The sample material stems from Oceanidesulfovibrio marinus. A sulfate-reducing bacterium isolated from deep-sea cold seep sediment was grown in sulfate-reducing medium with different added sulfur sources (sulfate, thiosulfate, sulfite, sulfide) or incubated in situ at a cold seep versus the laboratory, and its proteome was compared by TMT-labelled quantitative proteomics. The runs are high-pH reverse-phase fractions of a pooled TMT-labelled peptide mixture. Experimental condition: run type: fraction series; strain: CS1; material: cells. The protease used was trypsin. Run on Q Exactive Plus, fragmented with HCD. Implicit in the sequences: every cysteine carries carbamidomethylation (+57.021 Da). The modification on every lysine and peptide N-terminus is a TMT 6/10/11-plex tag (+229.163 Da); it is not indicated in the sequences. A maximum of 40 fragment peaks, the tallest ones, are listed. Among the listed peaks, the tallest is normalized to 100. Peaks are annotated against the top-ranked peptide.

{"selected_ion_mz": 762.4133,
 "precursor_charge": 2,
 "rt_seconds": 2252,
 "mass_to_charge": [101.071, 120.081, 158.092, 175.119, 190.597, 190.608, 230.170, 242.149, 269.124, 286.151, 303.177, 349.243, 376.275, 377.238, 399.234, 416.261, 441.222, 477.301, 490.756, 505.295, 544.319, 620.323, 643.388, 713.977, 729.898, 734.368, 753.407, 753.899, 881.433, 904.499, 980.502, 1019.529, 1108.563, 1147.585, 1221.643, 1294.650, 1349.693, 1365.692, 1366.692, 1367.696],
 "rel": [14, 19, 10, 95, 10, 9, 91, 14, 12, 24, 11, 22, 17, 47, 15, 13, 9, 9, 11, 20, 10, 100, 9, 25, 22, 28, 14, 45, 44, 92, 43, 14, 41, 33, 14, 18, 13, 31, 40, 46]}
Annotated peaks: y1 at 175.119, y2 at 303.177, y3 at 416.261, y4 at 544.319, y5 at 643.388, y7 at 904.499, y8 at 1019.529, y9 at 1147.585, b1 at 377.238, b2 at 505.295, b3 at 620.323, b4 at 734.368, b5 at 881.433, b6 at 980.502, b7 at 1108.563, b8 at 1221.643, b9 at 1349.693, y1-NH3 at 158.092, y2-NH3 at 286.151, y3-NH3 at 399.234, a1 at 349.243, a2 at 477.301, prec-H2O²⁺ at 753.407, prec-NH3²⁺ at 753.899, internal QL at 242.149, Imm-Q at 101.071, Imm-F at 120.081, tag ion at 230.170
Match: FQDNFVQLQR, confident, 99%
Residues the ladder does not order: none